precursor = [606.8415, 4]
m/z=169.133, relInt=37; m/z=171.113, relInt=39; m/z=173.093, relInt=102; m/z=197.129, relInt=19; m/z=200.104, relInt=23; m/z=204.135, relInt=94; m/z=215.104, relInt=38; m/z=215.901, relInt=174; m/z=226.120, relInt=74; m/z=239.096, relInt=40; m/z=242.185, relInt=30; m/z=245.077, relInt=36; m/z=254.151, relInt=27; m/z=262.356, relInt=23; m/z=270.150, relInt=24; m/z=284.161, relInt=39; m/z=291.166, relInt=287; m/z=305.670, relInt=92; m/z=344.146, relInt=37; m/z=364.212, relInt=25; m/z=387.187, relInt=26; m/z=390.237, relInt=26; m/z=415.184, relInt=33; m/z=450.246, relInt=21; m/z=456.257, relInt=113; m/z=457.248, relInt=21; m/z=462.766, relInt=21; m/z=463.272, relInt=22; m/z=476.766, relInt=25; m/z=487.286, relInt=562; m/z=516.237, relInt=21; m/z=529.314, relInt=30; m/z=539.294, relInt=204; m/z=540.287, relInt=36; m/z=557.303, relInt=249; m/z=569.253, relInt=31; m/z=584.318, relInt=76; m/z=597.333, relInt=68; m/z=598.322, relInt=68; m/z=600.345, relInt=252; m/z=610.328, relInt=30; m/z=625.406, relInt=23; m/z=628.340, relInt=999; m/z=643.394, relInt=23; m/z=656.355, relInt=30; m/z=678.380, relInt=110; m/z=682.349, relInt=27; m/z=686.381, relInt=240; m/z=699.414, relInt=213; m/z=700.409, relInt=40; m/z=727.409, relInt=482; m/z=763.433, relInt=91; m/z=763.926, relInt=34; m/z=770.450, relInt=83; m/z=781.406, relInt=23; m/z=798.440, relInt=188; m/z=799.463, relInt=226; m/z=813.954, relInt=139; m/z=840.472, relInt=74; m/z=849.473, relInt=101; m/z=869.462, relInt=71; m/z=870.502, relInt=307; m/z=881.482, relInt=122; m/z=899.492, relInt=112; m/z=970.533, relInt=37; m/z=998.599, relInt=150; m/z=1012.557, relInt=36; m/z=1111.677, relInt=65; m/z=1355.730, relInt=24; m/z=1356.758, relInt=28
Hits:
1. RGIETAVATAVDELKAIAQPVSGK (confidence 0.99)
Formula: C105H182N30O35
Calculated monoisotopic mass: 2423.3384 Da
Matched intensity: 88%
Protein's organism: Streptococcus mutans
Residues whose order the peaks leave open: R1-E4, D12-E13, A18-Q19, G23-K24
Matched peaks:
ion	m/z
b6	628.340
y5	487.286
b7	727.409
y9	870.502
y3	291.166
a6	600.345
b5	557.303
y7	686.381
y8	799.463
a7	699.414
b5-H2O	539.294
b8	798.440
y10	998.599
y16^2	813.954
b9-H2O	881.482
b4	456.257
b9	899.492
y13^2	678.380
int. TA	173.093
y17^2	849.473
y2	204.135
b6-H2O^2	305.670
y15^2	763.433
a8	770.450
int. QP	226.120
y17-H2O^2	840.472
y6-NH3	598.322
y6-H2O	597.333
y11	1111.677
int. GI	171.113
int. PVS	284.161
int. VD	215.104
int. VDE	344.146
int. PV-CO	169.133
b10	970.533
int. DE	245.077
int. AVDE	415.184
b6-H2O	610.328
int. LK	242.185
y4	390.237
int. TAVD	387.187
b10-H2O^2	476.766
b7^2	364.212
b5-H2O^2	270.150
y13	1355.730
int. AQ	200.104
b9^2	450.246
int. PV	197.129

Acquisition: Sample origin: Streptococcus mutans serotype C. Sample conditions: material: cytoplasmic membrane; medium: Terleckyj defined medium; genotype: sfp deletion. The proteins had been digested by trypsin. The experiment used Q Exactive HF as its mass spectrometer.